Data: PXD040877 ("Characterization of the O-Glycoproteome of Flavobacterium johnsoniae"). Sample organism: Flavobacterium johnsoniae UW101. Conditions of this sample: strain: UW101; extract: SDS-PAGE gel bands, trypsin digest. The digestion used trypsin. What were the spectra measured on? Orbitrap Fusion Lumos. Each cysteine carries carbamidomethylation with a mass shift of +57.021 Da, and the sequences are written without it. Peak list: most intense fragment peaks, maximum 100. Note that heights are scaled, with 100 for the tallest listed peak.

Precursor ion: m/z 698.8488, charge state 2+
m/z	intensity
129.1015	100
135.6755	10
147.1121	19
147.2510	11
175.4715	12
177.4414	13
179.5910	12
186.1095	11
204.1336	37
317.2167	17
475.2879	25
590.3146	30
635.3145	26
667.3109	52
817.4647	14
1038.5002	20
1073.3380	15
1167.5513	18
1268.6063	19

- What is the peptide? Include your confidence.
  1. KTEADVYN[Deamidated]SALGK (confidence 98%)

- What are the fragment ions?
  129.1015 (y(1)-H2O); 204.1336 (y(2)); 590.3146 (y(6)); 475.2879 (y(5)); 1038.5002 (y(10)); 1268.6063 (y(12)); 147.1121 (y(1)); 1167.5513 (y(11)); 317.2167 (y(3))